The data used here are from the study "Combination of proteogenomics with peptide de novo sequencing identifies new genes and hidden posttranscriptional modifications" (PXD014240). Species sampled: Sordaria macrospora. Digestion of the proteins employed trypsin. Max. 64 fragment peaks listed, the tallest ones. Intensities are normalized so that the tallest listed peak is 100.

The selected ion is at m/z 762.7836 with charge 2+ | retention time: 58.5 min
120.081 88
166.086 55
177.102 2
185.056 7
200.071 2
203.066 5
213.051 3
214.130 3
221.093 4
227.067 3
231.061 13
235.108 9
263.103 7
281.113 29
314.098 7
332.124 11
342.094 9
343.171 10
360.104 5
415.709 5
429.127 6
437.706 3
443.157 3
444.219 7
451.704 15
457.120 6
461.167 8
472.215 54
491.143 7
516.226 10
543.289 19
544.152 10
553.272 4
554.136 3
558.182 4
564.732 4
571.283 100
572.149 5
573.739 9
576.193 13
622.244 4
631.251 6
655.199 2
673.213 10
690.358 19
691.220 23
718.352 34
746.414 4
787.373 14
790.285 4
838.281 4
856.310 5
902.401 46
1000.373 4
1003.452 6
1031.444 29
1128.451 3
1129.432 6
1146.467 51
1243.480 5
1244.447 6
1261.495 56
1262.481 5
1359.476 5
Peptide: RGEEVFS(ph)DEDDF
Certainty: 99%
Elemental formula: C61H86N15O29P | Explained intensity: 78% | Cleavages seen: 8 of 11 | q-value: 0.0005 | Protein: Elongation factor 3 (SMACR_03040, A0A8S8ZNZ7) | Residues: 1045-1056 | Protein's organism: Sordaria macrospora | Neutral mass: 1523.553 Da | Order not shown by the fragments: R1-G2, S7-D8, E9-D10
Annotated peaks: 166.086 y(1), 281.113 y(2), 214.130 b(2), 343.171 b(3), 472.215 b(4), 571.283 b(5), 718.352 b(6), 1000.373 b(8), 1244.447 b(10), 1359.476 b(11), 263.103 y(2)-H2O, 553.272 b(5)-H2O, 787.373 b(7)-H3PO4, 902.401 b(8)-H3PO4, 451.704 b(8)-H3PO4++, 1031.444 b(9)-H3PO4, 516.226 b(9)-H3PO4++, 1146.467 b(10)-H3PO4, 573.739 b(10)-H3PO4++, 1261.495 b(11)-H3PO4, 631.251 b(11)-H3PO4++, 444.219 a(4), 543.289 a(5), 690.358 a(6), 203.066 int DD-CO, 231.061 int DD, 342.094 int DED-H2O, 360.104 int DED, 120.081 immonium F